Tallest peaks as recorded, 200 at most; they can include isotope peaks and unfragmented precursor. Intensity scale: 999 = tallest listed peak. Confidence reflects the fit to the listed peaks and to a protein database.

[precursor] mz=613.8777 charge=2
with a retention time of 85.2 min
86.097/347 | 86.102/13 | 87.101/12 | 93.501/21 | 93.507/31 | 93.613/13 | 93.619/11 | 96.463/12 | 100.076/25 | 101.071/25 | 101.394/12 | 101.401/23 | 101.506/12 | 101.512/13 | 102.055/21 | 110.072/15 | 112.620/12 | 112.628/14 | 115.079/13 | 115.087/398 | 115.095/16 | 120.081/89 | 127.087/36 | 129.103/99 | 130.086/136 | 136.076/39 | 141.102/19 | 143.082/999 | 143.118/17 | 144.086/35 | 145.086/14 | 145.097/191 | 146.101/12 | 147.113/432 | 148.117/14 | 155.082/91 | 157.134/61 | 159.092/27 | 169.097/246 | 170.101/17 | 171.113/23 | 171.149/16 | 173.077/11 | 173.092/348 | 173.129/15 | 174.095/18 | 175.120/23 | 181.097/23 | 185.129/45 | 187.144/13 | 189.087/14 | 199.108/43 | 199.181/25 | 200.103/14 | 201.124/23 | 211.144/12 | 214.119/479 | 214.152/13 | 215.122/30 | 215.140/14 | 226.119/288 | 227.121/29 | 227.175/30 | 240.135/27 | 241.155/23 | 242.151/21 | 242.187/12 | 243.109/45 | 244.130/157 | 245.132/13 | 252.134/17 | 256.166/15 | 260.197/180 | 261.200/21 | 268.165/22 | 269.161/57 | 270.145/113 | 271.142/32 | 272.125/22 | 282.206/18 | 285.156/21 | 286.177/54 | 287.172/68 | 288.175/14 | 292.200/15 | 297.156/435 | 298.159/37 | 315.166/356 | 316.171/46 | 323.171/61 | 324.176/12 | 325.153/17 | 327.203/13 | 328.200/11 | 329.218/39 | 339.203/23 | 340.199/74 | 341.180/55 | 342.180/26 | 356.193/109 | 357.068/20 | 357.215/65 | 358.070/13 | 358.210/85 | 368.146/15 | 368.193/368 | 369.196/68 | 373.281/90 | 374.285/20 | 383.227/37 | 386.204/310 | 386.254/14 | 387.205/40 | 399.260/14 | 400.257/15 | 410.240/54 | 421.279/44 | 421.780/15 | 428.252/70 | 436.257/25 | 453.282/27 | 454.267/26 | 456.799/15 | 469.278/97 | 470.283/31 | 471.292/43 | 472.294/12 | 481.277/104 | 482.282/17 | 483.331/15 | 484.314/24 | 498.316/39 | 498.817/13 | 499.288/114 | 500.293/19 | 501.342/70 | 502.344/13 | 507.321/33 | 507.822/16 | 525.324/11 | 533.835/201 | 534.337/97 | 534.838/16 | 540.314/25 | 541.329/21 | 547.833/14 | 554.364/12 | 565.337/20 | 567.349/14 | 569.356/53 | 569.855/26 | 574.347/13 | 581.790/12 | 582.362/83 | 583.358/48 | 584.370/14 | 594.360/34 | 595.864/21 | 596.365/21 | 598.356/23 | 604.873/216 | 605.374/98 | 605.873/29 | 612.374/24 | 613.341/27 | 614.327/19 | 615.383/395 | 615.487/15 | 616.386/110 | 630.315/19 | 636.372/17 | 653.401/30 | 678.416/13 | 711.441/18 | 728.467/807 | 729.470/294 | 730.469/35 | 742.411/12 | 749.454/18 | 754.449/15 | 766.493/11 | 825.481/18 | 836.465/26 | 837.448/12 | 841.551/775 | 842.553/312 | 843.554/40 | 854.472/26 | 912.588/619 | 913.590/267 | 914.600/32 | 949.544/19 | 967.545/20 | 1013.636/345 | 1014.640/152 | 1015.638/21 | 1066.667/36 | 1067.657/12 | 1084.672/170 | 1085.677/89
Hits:
1. AAATAILNQLIK 0.99
Calculated mass: 1225.7394 Da
Precursor mass error: +1.2 ppm
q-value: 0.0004
Protein match: Myo-1 (WBGene00117765, A0A2A6B5H4)
Residues: 742-753
Organism: Pristionchus pacificus
Peak labels:
- immonium L/I, 86.097
- immonium L/I 13C, 87.101
- immonium Q, 101.071
- a2, 115.087
- y1-H2O, 129.103
- y1-NH3, 130.086
- b2, 143.082
- b2 13C, 144.086
- internal-AT-CO, 145.097
- internal-AT-CO 13C, 146.101
- y1, 147.113
- y1 13C, 148.117
- internal-AT-H2O, 155.082
- internal-AI-CO, 157.134
- internal-AT, 173.092
- internal-AT 13C, 174.095
- internal-AI, 185.129
- internal-IL-CO, 199.181
- b3, 214.119
- b3 13C, 215.122
- internal-AAT-H2O, 226.119
- internal-AAT-H2O 13C, 227.121
- internal-IL, 227.175
- internal-QL, 242.151
- y2-H2O, 242.187
- internal-NQ, 243.109
- internal-AAT, 244.130
- internal-AAT 13C, 245.132
- y2, 260.197
- y2 13C, 261.200
- internal-TAI-H2O, 268.165
- internal-TAI, 286.177
- a4, 287.172
- a4 13C, 288.175
- b4-H2O, 297.156
- b4-H2O 13C, 298.159
- b4, 315.166
- b4 13C, 316.171
- internal-LNQ, 356.193
- internal-ATAI, 357.215
- a5, 358.210
- b5-H2O, 368.193
- b5-H2O 13C, 369.196
- y3, 373.281
- y3 13C, 374.285
- b5, 386.204
- b5 13C, 387.205
- internal-TAIL, 399.260
- y7^2, 421.279
- y7^2 13C, 421.780
- y8^2, 456.799
- internal-ILNQ, 469.278
- internal-ILNQ 13C, 470.283
- a6, 471.292
- a6 13C, 472.294
- b6-H2O, 481.277
- b6-H2O 13C, 482.282
- y4-H2O, 483.331
- y4-NH3, 484.314
- y9-H2O^2, 498.316
- y9-H2O^2 13C, 498.817
- b6, 499.288
- b6 13C, 500.293
- y4, 501.342
- y4 13C, 502.344
- y9^2, 507.321
- y9^2 13C, 507.822
- y10-H2O^2, 533.835
- y10-H2O^2 13C, 534.337
- y10-H2O^2 13C2, 534.838
- y11-H2O^2, 569.356
- y11-H2O^2 13C, 569.855
- b7-H2O, 594.360
- y5-NH3, 598.356
- precursor-H2O^2, 604.873
- precursor-H2O^2 13C, 605.374
- precursor-H2O^2 13C2, 605.873
- y6-NH3, 711.441
- y6, 728.467
- y6 13C, 729.470
- y6 13C2, 730.469
- b9-H2O, 836.465
- b9-NH3, 837.448
- y7, 841.551
- y7 13C, 842.553
- y7 13C2, 843.554
- b9, 854.472
- y8, 912.588
- y8 13C, 913.590
- y8 13C2, 914.600
- b10-H2O, 949.544
- y9, 1013.636
- y9 13C, 1014.640
- y9 13C2, 1015.638
- y10-H2O, 1066.667
- y10, 1084.672
- y10 13C, 1085.677

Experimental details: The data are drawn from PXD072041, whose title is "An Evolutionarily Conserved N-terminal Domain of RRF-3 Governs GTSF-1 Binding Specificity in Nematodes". Organisms in this study: Caenorhabditis briggsae and Pristionchus pacificus. Recorded for this sample: material: whole animals (gravid adults); genotype: wild type; treatment: IgG control (rabbit IgG); time: adult; extract: immunoprecipitation. The peptides result from digestion with trypsin. The measurements used Q Exactive Plus as the mass spectrometer and HCD for fragmentation.